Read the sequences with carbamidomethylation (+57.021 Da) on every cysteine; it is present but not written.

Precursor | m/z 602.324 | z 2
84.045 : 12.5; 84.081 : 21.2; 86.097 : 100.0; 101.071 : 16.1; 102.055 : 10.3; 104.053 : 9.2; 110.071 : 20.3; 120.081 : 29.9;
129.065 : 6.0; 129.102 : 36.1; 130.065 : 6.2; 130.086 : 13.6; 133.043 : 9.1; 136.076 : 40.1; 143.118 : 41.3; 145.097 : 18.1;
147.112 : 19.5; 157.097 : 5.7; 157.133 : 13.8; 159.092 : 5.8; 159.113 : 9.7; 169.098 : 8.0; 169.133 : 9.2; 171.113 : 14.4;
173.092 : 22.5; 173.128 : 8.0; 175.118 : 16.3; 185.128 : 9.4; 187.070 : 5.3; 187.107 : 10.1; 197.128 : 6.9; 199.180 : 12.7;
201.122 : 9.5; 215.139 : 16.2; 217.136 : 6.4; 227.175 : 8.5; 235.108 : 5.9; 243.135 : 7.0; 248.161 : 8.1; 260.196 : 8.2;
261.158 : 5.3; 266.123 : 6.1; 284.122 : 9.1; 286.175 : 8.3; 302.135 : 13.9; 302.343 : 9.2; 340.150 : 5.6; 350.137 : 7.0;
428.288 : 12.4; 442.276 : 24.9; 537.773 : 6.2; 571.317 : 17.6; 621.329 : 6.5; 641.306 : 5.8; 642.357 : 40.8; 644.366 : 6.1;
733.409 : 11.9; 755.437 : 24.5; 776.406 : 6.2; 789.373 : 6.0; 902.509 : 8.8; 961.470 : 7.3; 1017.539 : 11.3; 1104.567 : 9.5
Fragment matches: y1 at 175.118 | y4 at 442.276 | y5 at 571.317 | y6 at 642.357 | y7 at 755.437 | y8 at 902.509 | y9 at 1017.539 | y10 at 1104.567 | b2 at 187.107 | b3 at 302.135 | b2-H2O at 169.098 | b3-H2O at 284.122 | a2 at 159.113 | SDF internal at 350.137 | immonium E-H2O at 84.045 | immonium L/I at 86.097 | immonium E at 102.055 | immonium F at 120.081
Top hit: VSDFLAEGPIR (secure)
Modifications: none
Chemical formula: C54H86N14O17
Calculated mass: 1202.6295 Da
Share of listed intensity explained: 40%
Bonds covered: 8 of 10
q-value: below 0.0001
Taxon: Giardia duodenalis

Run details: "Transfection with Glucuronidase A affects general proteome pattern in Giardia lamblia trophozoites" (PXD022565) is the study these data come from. Sample from Giardia duodenalis assemblage B. Recorded for this sample: strain: WBC6; material: trophozoites; genotype: wild type (untransfected); medium: modified TYI-S-33. The protein sample was treated with trypsin for digestion. For these measurements the instrument was Q Exactive HF and fragmentation was done by HCD.